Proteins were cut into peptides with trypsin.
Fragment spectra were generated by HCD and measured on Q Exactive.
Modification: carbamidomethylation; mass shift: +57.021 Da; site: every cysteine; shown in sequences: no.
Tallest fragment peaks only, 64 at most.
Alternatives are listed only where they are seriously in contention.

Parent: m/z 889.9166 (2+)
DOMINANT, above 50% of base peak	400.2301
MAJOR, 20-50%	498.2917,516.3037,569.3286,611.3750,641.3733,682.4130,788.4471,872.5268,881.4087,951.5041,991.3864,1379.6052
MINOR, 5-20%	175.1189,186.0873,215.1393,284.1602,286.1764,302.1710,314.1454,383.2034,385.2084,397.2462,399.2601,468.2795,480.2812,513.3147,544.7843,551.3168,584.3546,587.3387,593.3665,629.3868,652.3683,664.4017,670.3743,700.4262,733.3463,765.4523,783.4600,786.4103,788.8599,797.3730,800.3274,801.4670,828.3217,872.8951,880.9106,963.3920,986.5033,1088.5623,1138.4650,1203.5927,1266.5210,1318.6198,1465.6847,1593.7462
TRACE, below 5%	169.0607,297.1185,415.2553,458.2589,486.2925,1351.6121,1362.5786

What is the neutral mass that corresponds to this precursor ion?
1777.819 Da; that is (m/z − 1.00728) times 2.

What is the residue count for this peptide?
Residues: 15.

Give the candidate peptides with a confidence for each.
GQQFDDHYFGAIPQR (0.99)

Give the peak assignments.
{"169.06": "b2-NH3", "175.12": "y1", "186.09": "b2", "297.12": "b3-NH3", "314.15": "b3", "383.20": "y3-NH3", "400.23": "y3", "513.31": "y4", "544.78": "y9^2", "584.35": "y5", "641.37": "y6", "733.35": "y12^2", "788.45": "y7", "788.86": "y13-NH3^2", "797.37": "y13^2", "800.33": "a7", "828.32": "b7", "880.91": "prec-H2O^2", "881.41": "prec-NH3^2", "951.50": "y8", "963.39": "a8", "991.39": "b8", "1088.56": "y9", "1138.47": "b9", "1203.59": "y10", "1266.52": "b11", "1318.62": "y11", "1351.61": "a12", "1362.58": "b12-NH3", "1379.61": "b12", "1465.68": "y12", "1593.75": "y13"}

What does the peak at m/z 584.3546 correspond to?
The peak at m/z 584.3546 is y5: the last 5 residues (AIPQR), charge 1+.

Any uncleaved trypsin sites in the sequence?
Zero.